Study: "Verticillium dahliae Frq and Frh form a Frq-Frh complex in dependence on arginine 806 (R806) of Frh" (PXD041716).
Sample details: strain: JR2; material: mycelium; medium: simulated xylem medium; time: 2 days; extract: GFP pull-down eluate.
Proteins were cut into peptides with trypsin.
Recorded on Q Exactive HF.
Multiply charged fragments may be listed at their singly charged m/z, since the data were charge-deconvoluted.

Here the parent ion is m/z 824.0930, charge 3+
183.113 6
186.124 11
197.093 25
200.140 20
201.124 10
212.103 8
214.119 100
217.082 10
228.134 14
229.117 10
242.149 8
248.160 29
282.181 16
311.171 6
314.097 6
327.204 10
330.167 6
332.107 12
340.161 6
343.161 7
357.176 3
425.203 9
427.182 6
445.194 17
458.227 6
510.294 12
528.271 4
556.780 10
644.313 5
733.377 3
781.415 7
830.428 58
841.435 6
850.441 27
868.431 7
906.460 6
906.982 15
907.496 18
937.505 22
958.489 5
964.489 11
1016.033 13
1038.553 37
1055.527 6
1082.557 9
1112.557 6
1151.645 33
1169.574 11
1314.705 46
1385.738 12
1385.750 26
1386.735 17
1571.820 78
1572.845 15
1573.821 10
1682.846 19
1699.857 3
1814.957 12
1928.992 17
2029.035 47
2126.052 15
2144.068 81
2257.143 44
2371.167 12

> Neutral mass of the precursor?
Subtract 1.00728 from the m/z and multiply the result by 3: 2469.257 Da.

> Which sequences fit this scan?
VNLDTDLQWAYLTGVRDYVTK, secure

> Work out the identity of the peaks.
y2 248.160 | y4 510.294 | y6 781.415 | y8 937.505 | y9 1038.553 | y10 1151.645 | y11 1314.705 | y12 1385.738 | y13 1571.820 | y14 1699.857 | y14(2+) 850.441 | y15(2+) 906.982 | y16(2+) 964.489 | y17 2029.035 | y18 2144.068 | y19 2257.143 | y20 2371.167 | b2 214.119 | b3 327.204 | y14-NH3 1682.846 | y14-H2O(2+) 841.435 | y18-H2O 2126.052 | b2-NH3 197.093 | b4-NH3 425.203 | a2 186.124 | int(VT-H2O) 183.113 | int(NL-CO) 200.140 | int(VT) 201.124 | int(DT) 217.082 | int(NL) 228.134 | int(LD) 229.117 | int(LQ) 242.149 | int(DTD-H2O) 314.097 | int(LDT) 330.167 | int(DTD) 332.107 | int(NLD) 343.161 | int(DLQ) 357.176 | int(LDTD) 445.194 | y12+i 1386.735

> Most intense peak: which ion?
That's b2 at m/z 214.119, in other words the first 2 residues (VN), charge 1+.